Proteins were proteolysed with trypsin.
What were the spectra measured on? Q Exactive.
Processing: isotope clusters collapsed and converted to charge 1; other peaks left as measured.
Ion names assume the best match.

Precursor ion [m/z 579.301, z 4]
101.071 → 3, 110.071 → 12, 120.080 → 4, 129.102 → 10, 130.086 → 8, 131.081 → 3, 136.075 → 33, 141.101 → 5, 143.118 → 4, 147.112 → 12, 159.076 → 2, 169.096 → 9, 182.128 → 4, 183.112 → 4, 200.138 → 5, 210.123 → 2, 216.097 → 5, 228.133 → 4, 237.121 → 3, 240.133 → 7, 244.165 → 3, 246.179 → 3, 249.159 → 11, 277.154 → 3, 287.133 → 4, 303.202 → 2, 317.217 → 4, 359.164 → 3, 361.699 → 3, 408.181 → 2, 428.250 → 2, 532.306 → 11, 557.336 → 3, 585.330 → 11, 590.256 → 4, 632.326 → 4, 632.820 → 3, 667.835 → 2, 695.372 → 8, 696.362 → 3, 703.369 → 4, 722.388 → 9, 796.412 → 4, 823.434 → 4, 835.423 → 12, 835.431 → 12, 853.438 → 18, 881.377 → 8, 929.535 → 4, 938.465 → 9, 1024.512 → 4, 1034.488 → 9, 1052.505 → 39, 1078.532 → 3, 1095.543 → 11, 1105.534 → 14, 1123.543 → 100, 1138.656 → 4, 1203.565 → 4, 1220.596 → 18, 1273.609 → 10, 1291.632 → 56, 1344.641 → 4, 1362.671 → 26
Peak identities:
mz,ion
147.112,y1 +K
246.179,y2 +V
317.217,y3 +A
532.306,y5 +SQ
695.372,y6 +Y
796.412,y7 +T
853.438,y8 +G
359.164,b3 +SRD
585.330,b5 +II
722.388,b6 +H
361.699,b6 2+
823.434,b7 +T
938.465,b8 +D
1052.505,b9 +N
1123.543,b10 +A
1220.596,b11 +P
1291.632,b12 +A
1362.671,b13 +A
129.102,y1-H2O
130.086,y1-NH3
428.250,y4-NH3
835.431,y8-H2O
1034.488,b9-H2O
1105.534,b10-H2O
1203.565,b11-NH3
1273.609,b12-H2O
557.336,a5
1024.512,a9
1095.543,a10
131.081,internal-GT-CO
141.101,internal-AP-CO
159.076,internal-GT
169.096,internal-AP
216.097,internal-SQ
228.133,internal-AVG
240.133,internal-APA
287.133,internal-SQA
101.071,imm Q
110.071,imm H
136.075,imm Y
Potential peptides:
1. SRDIIHTDNAPAAVGTYSQAVK: firm
PTMs: none; Chemical formula: C99H160N30O34; Theoretical neutral mass: 2313.1713 Da; Intensity explained: 83%; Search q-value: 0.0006; Observed mass: 2313.175 Da; Stretches of unproven order: S1-D3, S18-Q19